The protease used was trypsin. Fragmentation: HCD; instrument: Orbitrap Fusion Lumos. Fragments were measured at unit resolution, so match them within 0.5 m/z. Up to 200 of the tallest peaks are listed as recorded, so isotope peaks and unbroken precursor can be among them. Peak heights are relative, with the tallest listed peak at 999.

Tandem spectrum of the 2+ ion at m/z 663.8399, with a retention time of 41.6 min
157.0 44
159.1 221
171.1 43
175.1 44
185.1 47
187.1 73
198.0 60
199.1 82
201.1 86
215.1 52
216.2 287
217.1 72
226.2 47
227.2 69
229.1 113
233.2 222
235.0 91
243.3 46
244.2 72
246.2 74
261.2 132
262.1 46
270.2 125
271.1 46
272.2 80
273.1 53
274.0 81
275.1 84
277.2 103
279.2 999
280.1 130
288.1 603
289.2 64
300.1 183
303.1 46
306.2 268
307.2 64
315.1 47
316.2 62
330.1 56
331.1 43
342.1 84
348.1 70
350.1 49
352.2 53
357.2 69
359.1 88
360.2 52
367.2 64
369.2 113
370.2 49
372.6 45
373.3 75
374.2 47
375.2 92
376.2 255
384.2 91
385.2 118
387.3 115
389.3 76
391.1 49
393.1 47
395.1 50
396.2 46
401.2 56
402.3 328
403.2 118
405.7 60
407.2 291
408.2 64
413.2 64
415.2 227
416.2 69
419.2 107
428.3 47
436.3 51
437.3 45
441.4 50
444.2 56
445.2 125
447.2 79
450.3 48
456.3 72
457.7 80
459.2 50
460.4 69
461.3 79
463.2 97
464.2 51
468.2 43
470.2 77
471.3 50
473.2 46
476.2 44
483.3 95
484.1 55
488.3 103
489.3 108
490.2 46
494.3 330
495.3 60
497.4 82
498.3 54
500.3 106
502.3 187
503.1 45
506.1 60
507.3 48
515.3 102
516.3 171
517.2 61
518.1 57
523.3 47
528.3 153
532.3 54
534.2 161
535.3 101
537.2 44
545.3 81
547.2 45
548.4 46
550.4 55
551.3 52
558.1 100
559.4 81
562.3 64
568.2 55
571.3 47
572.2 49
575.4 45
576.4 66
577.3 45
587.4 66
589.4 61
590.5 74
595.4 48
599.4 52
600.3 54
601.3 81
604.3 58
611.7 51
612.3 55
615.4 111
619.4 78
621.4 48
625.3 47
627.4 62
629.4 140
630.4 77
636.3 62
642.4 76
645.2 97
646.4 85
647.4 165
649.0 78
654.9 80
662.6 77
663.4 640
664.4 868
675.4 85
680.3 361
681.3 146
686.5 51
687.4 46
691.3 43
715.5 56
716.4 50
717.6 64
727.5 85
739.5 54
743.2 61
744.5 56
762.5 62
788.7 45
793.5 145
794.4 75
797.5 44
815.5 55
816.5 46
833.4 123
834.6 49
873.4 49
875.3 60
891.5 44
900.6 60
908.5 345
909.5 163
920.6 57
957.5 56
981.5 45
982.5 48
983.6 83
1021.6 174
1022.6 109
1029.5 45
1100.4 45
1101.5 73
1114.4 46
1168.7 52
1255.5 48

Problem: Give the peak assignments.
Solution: 261.2 [y2-H2O], 279.2 [y2], 288.1 [b3-H2O], 306.2 [b3], 389.3 [y3-H2O], 407.2 [y3], 408.2 [y3 isotope], 419.2 [b4], 494.3 [y4], 495.3 [y4 isotope], 516.3 [b5-H2O], 517.2 [b5-H2O isotope], 534.2 [b5], 629.4 [b6-H2O], 647.4 [b6], 654.9 [parent-H2O^2+], 680.3 [y5], 681.3 [y5 isotope], 793.5 [y6], 794.4 [y6 isotope], 815.5 [b7-H2O], 833.4 [b7], 891.5 [y7-NH3], 908.5 [y7], 909.5 [y7 isotope], 920.6 [b8], 1021.6 [y8], 1022.6 [y8 isotope], 1168.7 [y9]

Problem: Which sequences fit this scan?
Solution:
1) ASFLDLWSKPY	99%

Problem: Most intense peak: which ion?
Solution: mz=279.2; ion=y2; description=the last 2 residues (PY), charge 1+

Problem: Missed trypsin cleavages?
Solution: None present.

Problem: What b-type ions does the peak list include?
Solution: b3, b4, b5, b6, b7 and b8.